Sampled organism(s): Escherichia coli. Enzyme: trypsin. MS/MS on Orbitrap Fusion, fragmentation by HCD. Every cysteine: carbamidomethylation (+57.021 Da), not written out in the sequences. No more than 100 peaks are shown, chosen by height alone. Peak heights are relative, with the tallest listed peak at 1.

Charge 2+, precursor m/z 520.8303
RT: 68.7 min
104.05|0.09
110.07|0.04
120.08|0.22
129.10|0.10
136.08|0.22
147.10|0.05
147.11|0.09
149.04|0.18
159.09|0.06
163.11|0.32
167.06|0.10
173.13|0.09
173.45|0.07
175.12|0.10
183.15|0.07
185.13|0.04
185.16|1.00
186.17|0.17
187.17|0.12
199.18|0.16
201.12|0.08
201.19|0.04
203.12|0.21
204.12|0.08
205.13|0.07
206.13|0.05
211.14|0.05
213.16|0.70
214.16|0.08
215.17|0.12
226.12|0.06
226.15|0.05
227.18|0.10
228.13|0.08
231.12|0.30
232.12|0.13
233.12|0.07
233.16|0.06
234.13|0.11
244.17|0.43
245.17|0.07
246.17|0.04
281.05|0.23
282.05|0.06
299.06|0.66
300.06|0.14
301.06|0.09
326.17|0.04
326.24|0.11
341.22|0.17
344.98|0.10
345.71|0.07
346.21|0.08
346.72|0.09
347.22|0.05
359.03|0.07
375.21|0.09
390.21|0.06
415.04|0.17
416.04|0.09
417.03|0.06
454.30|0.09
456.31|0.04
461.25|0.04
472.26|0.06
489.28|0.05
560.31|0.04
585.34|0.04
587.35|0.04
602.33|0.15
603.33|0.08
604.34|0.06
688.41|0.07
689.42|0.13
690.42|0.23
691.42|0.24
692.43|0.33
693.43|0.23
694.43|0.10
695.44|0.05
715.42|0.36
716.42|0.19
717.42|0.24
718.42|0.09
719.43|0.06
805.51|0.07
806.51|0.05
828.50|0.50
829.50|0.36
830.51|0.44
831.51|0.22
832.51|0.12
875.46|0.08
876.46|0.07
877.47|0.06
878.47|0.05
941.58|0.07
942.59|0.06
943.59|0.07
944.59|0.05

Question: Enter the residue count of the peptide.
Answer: It contains 9 residues.

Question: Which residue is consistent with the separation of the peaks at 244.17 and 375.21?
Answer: A residue mass of 131.04, that of methionine (M), matches the observed gap of 131.04.

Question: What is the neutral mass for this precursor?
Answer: 1039.646 Da. Working: subtract the proton mass 1.00728 from the m/z, then multiply by 2.

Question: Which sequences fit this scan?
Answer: VLILNLMPK
Chance of being right: 0.99

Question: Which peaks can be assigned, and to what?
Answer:
* 104.05 = imm. M
* 129.10 = y1-18
* 147.11 = y1
* 185.16 = a2
* 186.17 = a2 isotope
* 213.16 = b2
* 214.16 = b2 isotope
* 226.15 = y2-18
* 244.17 = y2
* 245.17 = y2 isotope
* 326.24 = b3
* 341.22 = ILN internal
* 375.21 = y3
* 454.30 = LILN internal
* 472.26 = LNLM internal
* 602.33 = y5
* 603.33 = y5 isotope
* 604.34 = y5 2nd isotope
* 715.42 = y6
* 716.42 = y6 isotope
* 828.50 = y7
* 829.50 = y7 isotope
* 941.58 = y8
* 942.59 = y8 isotope
* 943.59 = y8 2nd isotope
* 944.59 = y8 3rd isotope

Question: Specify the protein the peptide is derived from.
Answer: Homoserine O-succinyltransferase (metAS, Q8X610), residues 38 to 46.